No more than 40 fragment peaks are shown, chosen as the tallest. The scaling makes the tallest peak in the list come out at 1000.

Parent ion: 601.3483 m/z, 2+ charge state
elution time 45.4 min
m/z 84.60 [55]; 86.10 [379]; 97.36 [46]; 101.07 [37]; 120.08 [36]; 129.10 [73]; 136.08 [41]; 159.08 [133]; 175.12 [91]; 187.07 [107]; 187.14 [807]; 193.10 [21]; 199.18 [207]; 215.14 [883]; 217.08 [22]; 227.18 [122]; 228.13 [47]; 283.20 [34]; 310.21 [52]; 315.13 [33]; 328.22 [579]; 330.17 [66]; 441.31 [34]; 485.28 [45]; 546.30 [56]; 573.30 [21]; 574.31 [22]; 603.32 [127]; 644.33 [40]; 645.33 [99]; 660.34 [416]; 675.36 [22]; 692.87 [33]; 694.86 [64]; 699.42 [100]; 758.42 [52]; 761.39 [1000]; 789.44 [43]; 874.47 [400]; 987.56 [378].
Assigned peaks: 175.12 [y1 +R], 546.30 [y6], 603.32 [y7 +G], 660.34 [y8 +G], 761.39 [y9 +T], 874.47 [y10 +I], 987.56 [y11 +L], 215.14 [b2 +TI], 328.22 [b3 +L], 441.31 [b4 +I], 485.28 [y11-18^2], 310.21 [b3-18], 187.14 [a2], 159.08 [int(TG)], 199.18 [int(IL-28)], 227.18 [int(IL)], 228.13 [int(GIG)], 86.10 [immonium L/I]
Candidates: {"TILITGGGSGIGR": "99%"}
Mods: none
Elemental formula: C51H92N16O17
Share of listed intensity explained: 84%
Bond coverage: 7 of 12
Stretches of unproven order: T1-I2, G8-G12

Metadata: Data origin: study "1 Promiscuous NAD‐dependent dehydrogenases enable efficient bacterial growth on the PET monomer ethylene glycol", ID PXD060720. The sample was taken from Paracoccus denitrificans SD1. Sample conditions: material: cells. Proteins were subjected to digestion with trypsin. Fragmentation: HCD; instrument: Orbitrap Exploris 480.